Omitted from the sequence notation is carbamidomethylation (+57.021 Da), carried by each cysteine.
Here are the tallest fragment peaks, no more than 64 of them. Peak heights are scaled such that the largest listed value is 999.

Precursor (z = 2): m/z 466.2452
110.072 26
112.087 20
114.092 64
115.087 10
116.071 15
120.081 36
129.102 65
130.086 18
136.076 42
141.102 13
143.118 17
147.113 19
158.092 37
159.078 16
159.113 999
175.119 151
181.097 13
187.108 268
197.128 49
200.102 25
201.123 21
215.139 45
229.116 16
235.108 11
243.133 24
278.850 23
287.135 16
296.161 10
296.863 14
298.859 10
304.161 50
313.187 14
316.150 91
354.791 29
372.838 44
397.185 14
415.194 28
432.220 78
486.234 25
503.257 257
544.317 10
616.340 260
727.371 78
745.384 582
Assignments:
175.119,y1
304.161,y2
432.220,y3
503.257,y4
616.340,y5
745.384,y6
187.108,b2
316.150,b3
158.092,y1-17
287.135,y2-17
415.194,y3-17
486.234,y4-17
727.371,y6-18
159.113,a2
200.102,internal-AQ
201.123,internal-VE-28
215.139,internal-EL-28
229.116,internal-VE
243.133,internal-EL
313.187,internal-LAQ
112.087,Imm-R-17
Matches: {"SVELAQER": "secure, 99%"}
Modifications: none | Calculated mass: 930.4771 Da | Share of listed intensity explained: 84% | Cleavages seen: 6 of 7 | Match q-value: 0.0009 | Protein match: Methylase involved in ubiquinone/menaquinone biosynthesis-like (Synpcc7942_0046, Q31S91) | Position in protein: 93-100 | Protein's organism: Synechococcus elongatus | Observed mass: 930.476 Da

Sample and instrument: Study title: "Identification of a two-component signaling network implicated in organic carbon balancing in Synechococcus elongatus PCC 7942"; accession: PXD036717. Organism: Synechococcus elongatus PCC 7942 = FACHB-805. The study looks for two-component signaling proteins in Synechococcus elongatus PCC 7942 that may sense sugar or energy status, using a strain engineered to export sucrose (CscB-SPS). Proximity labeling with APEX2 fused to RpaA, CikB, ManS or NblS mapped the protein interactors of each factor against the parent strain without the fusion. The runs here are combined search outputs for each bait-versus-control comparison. Conditions of this sample: strain: PCC 7942; material: cells; genotype: sucrose export strain (CscB-SPS); extract: streptavidin-enriched biotinylated proteins; comparison: ManS-APEX2 bait versus parent strain without fusion. Digestion: trypsin. MS used: Q Exactive. Multiply charged fragments may be listed at their singly charged m/z, since the data were charge-deconvoluted.